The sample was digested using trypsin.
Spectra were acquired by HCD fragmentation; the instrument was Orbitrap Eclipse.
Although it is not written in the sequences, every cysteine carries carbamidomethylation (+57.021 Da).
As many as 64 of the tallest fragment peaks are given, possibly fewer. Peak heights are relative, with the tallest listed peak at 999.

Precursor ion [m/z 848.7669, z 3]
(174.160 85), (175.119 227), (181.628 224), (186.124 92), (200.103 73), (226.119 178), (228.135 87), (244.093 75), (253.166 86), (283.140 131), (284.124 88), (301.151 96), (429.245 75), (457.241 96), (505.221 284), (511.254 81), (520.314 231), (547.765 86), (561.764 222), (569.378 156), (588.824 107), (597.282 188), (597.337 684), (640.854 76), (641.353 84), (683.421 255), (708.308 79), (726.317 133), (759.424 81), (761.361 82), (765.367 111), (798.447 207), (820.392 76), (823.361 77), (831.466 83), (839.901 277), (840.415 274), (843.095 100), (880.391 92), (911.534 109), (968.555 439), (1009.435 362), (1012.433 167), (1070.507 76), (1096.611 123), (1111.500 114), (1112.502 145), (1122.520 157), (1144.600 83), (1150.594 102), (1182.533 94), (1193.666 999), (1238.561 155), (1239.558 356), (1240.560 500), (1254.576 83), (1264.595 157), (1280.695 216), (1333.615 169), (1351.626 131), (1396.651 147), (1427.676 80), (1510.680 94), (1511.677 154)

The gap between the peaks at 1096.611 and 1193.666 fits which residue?
The residue mass of proline (P) is 97.053, which matches the gap of 97.055.

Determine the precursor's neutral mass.
2543.279 Da = 3 × (m/z − 1.00728).

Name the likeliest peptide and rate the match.
AQSQHSSPGEIAASPQGLDNPALLR
Assignment confidence: 99%

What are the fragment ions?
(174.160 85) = unassigned, (175.119 227) = y1, (181.628 224) = unassigned, (186.124 92) = unassigned, (200.103 73) = b2, (226.119 178) = int(PQ), (228.135 87) = unassigned, (244.093 75) = unassigned, (253.166 86) = unassigned, (283.140 131) = int(PQG), (284.124 88) = int(PGE), (301.151 96) = unassigned, (429.245 75) = unassigned, (457.241 96) = unassigned, (505.221 284) = b10²⁺, (511.254 81) = int(PQGLD), (520.314 231) = unassigned, (547.765 86) = unassigned, (561.764 222) = b11²⁺, (569.378 156) = y5, (588.824 107) = y11-NH3²⁺, (597.282 188) = b12²⁺, (597.337 684) = y11²⁺, (640.854 76) = y12²⁺, (641.353 84) = y12²⁺ M+1, (683.421 255) = y6, (708.308 79) = b7-H2O, (726.317 133) = b7, (759.424 81) = y15-H2O²⁺, (761.361 82) = unassigned, (765.367 111) = unassigned, (798.447 207) = y7, (820.392 76) = unassigned, (823.361 77) = unassigned, (831.466 83) = unassigned, (839.901 277) = unassigned, (840.415 274) = unassigned, (843.095 100) = prec-NH3³⁺, (880.391 92) = b9, (911.534 109) = y8, (968.555 439) = y9, (1009.435 362) = b10, (1012.433 167) = unassigned, (1070.507 76) = unassigned, (1096.611 123) = y10, (1111.500 114) = unassigned, (1112.502 145) = unassigned, (1122.520 157) = b11, (1144.600 83) = unassigned, (1150.594 102) = unassigned, (1182.533 94) = unassigned, (1193.666 999) = y11, (1238.561 155) = unassigned, (1239.558 356) = unassigned, (1240.560 500) = unassigned, (1254.576 83) = unassigned, (1264.595 157) = b13, (1280.695 216) = y12, (1333.615 169) = b14-H2O, (1351.626 131) = b14, (1396.651 147) = unassigned, (1427.676 80) = unassigned, (1510.680 94) = unassigned, (1511.677 154) = unassigned

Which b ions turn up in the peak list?
b2, b7, b9, b10, b11, b12, b13 and b14.